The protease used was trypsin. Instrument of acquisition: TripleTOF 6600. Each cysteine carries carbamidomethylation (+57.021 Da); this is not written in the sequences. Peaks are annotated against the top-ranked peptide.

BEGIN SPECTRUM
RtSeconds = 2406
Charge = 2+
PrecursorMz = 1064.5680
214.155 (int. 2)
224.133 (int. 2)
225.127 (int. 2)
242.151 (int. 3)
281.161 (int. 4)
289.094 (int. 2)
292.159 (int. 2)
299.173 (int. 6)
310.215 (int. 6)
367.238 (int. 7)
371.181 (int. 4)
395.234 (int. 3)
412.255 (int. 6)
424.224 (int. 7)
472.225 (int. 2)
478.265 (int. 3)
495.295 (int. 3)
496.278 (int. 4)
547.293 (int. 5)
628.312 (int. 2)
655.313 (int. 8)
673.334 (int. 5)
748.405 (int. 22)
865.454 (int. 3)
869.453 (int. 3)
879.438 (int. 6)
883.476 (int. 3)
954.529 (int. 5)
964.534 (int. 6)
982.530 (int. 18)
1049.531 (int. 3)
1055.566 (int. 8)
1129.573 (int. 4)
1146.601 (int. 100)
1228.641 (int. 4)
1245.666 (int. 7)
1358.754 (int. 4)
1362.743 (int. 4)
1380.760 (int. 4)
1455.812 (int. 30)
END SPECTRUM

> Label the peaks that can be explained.
424.224 -> y3+, 748.405 -> y6+, 879.438 -> y7+, 1049.531 -> y9+, 1146.601 -> y10+, 1245.666 -> y11+, 1358.754 -> y12+, 1455.812 -> y13+, 242.151 -> b2+, 299.173 -> b3+, 412.255 -> b4+, 673.334 -> b6+, 883.476 -> b8+, 982.530 -> b9+, 1380.760 -> b13+, 1129.573 -> y10-NH3+, 1228.641 -> y11-NH3+, 225.127 -> b2-NH3+, 281.161 -> b3-H2O+, 395.234 -> b4-NH3+, 495.295 -> b5-H2O+, 496.278 -> b5-NH3+, 655.313 -> b6-H2O+, 865.454 -> b8-H2O+, 964.534 -> b9-H2O+, 1362.743 -> b13-H2O+, 214.155 -> a2+, 1055.566 -> prec-H2O++, 310.215 -> int(PIV), 472.225 -> int(ITCP)

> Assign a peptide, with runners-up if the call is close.
QIGITCPIVPGIMPINNYK
How sure: confident

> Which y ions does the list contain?
y3, y6, y7, y9, y10, y11, y12 and y13.

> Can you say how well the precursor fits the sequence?
The theoretical m/z is 1064.5683, which gives an error of -0.3 ppm.